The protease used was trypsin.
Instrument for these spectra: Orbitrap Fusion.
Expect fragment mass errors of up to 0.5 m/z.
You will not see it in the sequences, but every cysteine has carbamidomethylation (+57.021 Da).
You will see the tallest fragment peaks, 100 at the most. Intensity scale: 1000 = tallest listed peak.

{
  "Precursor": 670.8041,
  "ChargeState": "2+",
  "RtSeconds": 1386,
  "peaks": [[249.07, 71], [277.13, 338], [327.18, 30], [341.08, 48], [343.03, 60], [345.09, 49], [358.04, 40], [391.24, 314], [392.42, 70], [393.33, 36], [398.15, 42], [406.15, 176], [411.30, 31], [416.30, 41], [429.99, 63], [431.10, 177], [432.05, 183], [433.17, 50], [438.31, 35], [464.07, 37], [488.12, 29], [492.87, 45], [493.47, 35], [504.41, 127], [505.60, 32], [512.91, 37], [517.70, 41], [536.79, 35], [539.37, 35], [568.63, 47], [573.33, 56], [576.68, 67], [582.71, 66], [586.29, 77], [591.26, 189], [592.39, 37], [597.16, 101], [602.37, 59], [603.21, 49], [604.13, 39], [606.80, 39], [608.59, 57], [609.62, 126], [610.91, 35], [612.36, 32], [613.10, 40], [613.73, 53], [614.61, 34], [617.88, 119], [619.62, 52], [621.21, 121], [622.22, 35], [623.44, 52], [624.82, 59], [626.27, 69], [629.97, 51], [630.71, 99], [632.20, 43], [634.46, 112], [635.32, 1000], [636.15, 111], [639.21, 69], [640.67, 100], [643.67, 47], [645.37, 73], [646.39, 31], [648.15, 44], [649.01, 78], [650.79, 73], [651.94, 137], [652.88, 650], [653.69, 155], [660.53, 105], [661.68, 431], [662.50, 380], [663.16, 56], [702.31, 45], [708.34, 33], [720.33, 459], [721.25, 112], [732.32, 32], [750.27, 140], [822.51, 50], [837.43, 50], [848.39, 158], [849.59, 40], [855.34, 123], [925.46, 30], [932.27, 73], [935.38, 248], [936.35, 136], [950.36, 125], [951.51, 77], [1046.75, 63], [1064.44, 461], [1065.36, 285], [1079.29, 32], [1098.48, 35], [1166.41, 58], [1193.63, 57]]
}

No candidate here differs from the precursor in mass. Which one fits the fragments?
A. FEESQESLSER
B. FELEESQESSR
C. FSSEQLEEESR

Final answer: A, FEESQESLSER. For the b and y ions, the match counts are 17 for A, 10 for B and 7 for C.

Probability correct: 99%
Fragment annotation: 391.24: y(3) | 504.41: y(4) | 591.26: y(5) | 720.33: y(6) | 848.39: y(7) | 935.38: y(8) | 1064.44: y(9) | 597.16: y(10) 2+ | 277.13: b(2) | 406.15: b(3) | 621.21: b(5) | 750.27: b(6) | 837.43: b(7) | 950.36: b(8) | 1166.41: b(10) | 573.33: y(5)-H2O | 702.31: y(6)-H2O | 732.32: b(6)-H2O | 249.07: a(2) | 661.68: precursor-H2O 2+ | 392.42: y(3) 13C | 505.60: y(4) 13C | 592.39: y(5) 13C | 622.22: b(5) 13C | 721.25: y(6) 13C | 936.35: y(8) 13C | 951.51: b(8) 13C | 1065.36: y(9) 13C